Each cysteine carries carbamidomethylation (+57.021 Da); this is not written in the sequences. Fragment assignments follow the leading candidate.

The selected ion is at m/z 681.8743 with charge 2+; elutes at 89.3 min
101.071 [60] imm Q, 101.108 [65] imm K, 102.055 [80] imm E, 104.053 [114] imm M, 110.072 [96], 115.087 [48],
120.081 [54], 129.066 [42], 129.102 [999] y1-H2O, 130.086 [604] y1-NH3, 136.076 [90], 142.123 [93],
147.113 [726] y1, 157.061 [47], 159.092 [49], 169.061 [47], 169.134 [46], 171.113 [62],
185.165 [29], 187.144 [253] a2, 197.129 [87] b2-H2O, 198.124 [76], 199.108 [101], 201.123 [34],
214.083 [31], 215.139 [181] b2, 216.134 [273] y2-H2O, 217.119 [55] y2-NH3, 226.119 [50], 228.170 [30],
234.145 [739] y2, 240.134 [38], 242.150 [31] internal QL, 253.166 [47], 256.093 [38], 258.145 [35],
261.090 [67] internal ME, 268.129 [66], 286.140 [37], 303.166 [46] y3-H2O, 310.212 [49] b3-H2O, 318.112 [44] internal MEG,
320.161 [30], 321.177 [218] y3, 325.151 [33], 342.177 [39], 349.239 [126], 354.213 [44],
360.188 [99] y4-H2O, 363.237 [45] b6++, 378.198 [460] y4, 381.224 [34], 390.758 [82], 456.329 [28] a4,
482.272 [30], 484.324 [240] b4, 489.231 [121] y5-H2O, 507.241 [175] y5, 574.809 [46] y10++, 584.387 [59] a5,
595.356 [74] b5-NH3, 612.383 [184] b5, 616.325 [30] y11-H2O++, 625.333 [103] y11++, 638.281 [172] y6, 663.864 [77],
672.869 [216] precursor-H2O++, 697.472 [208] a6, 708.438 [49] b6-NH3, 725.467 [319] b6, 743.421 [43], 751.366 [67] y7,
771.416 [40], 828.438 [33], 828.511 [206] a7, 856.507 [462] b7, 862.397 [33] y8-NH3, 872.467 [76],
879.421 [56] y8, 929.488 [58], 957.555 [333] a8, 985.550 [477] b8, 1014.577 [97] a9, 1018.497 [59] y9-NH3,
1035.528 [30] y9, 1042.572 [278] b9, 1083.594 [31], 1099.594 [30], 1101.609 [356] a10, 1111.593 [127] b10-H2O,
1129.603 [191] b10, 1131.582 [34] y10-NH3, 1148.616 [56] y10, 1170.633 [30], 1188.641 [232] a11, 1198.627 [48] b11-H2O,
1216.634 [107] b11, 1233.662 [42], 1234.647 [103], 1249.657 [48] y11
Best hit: ITLRQLMEGSSK (0.99)
Modifications: none
Chemical formula: C57H103N17O19S
Calculated monoisotopic mass: 1361.7337 Da
Bonds covered: 11 of 11
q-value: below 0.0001
Protein: 3-hydroxyisobutyryl-CoA hydrolase, mitochondrial (Hibch, Q8QZS1)
Measured neutral mass: 1361.734 Da
Residues the ladder does not order: none

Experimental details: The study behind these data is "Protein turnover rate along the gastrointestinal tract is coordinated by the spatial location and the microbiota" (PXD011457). The sample comes from Mus musculus. Sample details: fraction: SAX fraction pH 11. Peptides were generated by digestion with trypsin. Fragmentation technique: HCD.